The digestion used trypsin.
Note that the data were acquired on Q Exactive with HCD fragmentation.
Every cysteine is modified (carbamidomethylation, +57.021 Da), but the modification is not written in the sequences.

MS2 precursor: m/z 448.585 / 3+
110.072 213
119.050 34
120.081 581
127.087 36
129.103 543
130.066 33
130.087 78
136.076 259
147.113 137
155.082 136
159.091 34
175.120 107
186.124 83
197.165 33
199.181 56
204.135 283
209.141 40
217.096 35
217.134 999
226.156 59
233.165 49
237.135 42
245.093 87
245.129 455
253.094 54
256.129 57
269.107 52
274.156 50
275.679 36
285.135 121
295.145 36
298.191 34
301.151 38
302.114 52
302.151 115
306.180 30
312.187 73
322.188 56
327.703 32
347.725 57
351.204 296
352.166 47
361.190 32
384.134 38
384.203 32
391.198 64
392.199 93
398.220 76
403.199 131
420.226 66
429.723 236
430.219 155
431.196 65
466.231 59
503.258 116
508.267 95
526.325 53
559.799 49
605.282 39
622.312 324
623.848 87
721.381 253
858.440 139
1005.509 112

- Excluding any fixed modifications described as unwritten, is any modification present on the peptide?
  No modification to report.

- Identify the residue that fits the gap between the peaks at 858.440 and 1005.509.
  Spacing 147.069 -> phenylalanine (F), residue mass 147.068.

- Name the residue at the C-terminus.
  Arginine (R)

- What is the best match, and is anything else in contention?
    PKIFHVNWFR: 99%

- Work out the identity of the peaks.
  175.120	y1+
322.188	y2+
508.267	y3+
622.312	y4+
721.381	y5+
361.190	y5++
858.440	y6+
429.723	y6++
1005.509	y7+
503.258	y7++
559.799	y8++
623.848	y9++
226.156	b2+
312.187	b5++
605.282	y4-NH3+
384.203	int(FHV)
398.220	int(IFH)
110.072	H immonium
120.081	F immonium
159.091	W immonium

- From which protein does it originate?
  Phosphoenolpyruvate carboxykinase, cytosolic [GTP] (PCK1, P35558), residues 509 to 518.

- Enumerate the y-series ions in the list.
  y1, y2, y3, y4, y5, y6, y7, y8 and y9.